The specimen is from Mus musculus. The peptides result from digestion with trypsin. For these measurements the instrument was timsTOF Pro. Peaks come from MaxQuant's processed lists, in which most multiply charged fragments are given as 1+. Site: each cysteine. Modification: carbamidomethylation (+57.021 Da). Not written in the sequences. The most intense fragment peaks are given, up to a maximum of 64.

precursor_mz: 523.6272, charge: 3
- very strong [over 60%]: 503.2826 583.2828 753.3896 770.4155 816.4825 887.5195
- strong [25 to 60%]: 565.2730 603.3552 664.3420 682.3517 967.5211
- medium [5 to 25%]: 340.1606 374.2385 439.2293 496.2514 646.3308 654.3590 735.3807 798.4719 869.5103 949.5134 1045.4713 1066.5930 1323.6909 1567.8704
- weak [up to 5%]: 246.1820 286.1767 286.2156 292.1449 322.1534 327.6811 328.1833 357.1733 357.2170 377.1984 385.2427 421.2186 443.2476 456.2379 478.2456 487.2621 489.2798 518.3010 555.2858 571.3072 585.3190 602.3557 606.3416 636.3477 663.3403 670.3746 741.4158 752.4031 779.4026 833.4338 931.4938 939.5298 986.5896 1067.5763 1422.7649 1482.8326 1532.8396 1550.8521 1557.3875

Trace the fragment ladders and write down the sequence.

A neutral mass of 1567.860 Da follows from the precursor at m/z 523.6272 with charge 3+.

y series | from C-terminus | start H2O + H+ (19.018):
y2 246.1820: +227.1642 = a gap consistent with K + V
y3 374.2385: +128.0565 = Q
y4 503.2826: +129.0441 = E
y5 602.3557: +99.0731 = V
y ion 816.4825: +214.1268 = a gap consistent with L/I + T
y ion 887.5195: +71.0370 = A
y ion 986.5896: +99.0701 = V
From the final y ion to the whole peptide (MH+): 582.28 = an open gap

b series, N-terminal residue first, counted from a proton (1.007):
b ion 340.1606: +339.1533 = an open gap
b ion 439.2293: +99.0687 = V
b ion 496.2514: +57.0221 = G
b ion 583.2828: +87.0314 = S
b ion 682.3517: +99.0689 = V
b ion 753.3896: +71.0379 = A
b ion 967.5211: +214.1315 = a gap consistent with L/I + T
b ion 1066.5930: +99.0719 = V
b ion 1323.6909: +257.0979 = a gap consistent with A + W, or C(+57.02) + P, or E + Q
b ion 1422.7649: +99.0740 = V
The gap from the last b ion to the whole peptide (MH+, less water) is 128.09, which corresponds to K

Reading, N- to C-terminus: [339.1533 Da]VGSVA[214.1315 Da]VEQVK (unresolved stretches are given as masses).

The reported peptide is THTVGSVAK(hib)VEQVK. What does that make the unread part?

THT accounts for the 339.1533 gap (calc. 339.154).
K(hib) accounts for the 214.1315 gap (calc. 214.132).
The peptide's calculated mass is 1567.857 Da.

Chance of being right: 90%
Fragment matches: y2 +VK (246.1820), y3 +Q (374.2385), y4 +E (503.2826), y5 +V (602.3557), y6 +K(hib) (816.4825), y7 +A (887.5195), y8 +V (986.5896), b3 +THT (340.1606), b4 +V (439.2293), b5 +G (496.2514), b6 +S (583.2828), b6²⁺ (292.1449), b7 +V (682.3517), b8 +A (753.3896), b8²⁺ (377.1984), b9 +K(hib) (967.5211), b10 +V (1066.5930), b12 +EQ (1323.6909), b13 +V (1422.7649), y3-NH3 (357.2170), y5-NH3 (585.3190), y6-H2O (798.4719), y7-H2O (869.5103), b3-H2O (322.1534), b4-H2O (421.2186), b5-H2O (478.2456), b6-H2O (565.2730), b7-H2O (664.3420), b8-H2O (735.3807), b9-H2O (949.5134), a6 (555.2858), a7 (654.3590), a9 (939.5298), AK(hib) internal (286.1767), VAK(hib) internal (385.2427), K(hib)VE internal (443.2476), K(hib)VEQ internal (571.3072)